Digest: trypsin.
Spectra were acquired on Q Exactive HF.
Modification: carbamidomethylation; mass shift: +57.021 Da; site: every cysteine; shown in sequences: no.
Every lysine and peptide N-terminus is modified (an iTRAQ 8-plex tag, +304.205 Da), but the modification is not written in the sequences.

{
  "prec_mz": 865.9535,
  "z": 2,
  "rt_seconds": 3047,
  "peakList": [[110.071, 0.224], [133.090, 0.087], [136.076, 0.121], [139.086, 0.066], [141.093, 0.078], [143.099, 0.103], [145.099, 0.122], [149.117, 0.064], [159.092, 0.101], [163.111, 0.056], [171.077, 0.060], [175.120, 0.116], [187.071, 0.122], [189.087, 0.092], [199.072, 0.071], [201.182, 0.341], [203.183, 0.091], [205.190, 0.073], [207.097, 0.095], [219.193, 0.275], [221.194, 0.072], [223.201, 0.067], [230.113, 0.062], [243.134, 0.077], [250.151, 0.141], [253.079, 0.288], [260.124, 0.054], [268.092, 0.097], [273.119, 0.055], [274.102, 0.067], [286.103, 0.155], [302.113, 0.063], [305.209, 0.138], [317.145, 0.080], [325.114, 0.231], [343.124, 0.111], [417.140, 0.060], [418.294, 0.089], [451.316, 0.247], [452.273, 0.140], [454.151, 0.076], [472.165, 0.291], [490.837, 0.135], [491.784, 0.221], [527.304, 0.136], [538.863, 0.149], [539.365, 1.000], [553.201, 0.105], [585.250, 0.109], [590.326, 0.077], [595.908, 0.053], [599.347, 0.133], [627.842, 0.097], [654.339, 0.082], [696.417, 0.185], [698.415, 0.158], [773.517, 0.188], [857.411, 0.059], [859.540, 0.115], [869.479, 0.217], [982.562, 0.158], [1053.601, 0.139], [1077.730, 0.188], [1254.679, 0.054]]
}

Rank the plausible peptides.
1. FFVGNLASGGAAGATS: 99%

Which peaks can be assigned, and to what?
207.097 [y2] | 599.347 [b2] | 698.415 [b3] | 869.479 [b5] | 982.562 [b6] | 1053.601 [b7] | 1254.679 [b10] | 189.087 [y2-H2O] | 260.124 [y3-H2O] | 317.145 [y4-H2O] | 305.209 [whole tag]

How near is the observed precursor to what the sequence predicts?
Since the calculated m/z is 865.9544, the error works out to -1.0 ppm.

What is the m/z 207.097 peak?
m/z 207.097 represents y2, namely the last 2 residues (TS), charge 1+.

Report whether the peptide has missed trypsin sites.
None.

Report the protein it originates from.
ADP/ATP translocase (LVANT2, G1FEX1), residues 114 to 129; the same sequence is also encoded elsewhere (other genes: 2).